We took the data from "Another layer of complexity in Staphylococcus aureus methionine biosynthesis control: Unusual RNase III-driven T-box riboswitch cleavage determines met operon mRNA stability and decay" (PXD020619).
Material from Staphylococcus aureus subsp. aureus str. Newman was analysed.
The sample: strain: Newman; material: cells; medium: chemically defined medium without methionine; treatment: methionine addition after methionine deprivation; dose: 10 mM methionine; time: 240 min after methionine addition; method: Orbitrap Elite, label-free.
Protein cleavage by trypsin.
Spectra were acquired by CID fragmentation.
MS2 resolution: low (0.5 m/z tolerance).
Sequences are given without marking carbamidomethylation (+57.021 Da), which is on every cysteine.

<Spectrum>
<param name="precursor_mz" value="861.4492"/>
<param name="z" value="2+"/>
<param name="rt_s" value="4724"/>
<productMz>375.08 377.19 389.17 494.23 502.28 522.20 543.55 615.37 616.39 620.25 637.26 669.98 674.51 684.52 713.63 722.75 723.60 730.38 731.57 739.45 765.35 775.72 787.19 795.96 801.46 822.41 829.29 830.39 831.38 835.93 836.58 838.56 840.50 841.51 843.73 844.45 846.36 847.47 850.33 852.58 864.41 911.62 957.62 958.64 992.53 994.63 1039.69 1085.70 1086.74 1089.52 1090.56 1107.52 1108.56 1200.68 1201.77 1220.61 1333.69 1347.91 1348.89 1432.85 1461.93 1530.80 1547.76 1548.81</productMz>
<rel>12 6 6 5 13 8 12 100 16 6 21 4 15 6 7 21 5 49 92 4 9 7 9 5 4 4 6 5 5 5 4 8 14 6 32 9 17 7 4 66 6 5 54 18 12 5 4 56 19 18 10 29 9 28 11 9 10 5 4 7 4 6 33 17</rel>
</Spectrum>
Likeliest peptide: MENFDKVKDIIVDR, very strong, 99%
Mods: none
Molecular formula: C75H124N20O24S
Explained intensity: 82%
Bonds covered: 13 of 13
Order taken from the database: none
Assigned peaks: y3 389.17 | y4 502.28 | y5 615.37 | y6 730.38 | y8 957.62 | y9 1085.70 | y9++ 543.55 | y10 1200.68 | y11++ 674.51 | y12 1461.93 | y12++ 731.57 | y13++ 795.96 | b3 375.08 | b4 522.20 | b5 637.26 | b6 765.35 | b7 864.41 | b8 992.53 | b9 1107.52 | b10 1220.61 | b11 1333.69 | b12 1432.85 | b13 1547.76 | y7-H2O 840.50 | b5-NH3 620.25 | b7-H2O 846.36 | b9-H2O 1089.52 | b13-NH3 1530.80 | a4 494.23 | parent-H2O++ 852.58 | y5 isotope 616.39 | y8 isotope 958.64 | y9 isotope 1086.74 | b9-H2O isotope 1090.56 | b9 isotope 1108.56 | y10 isotope 1201.77 | b13 isotope 1548.81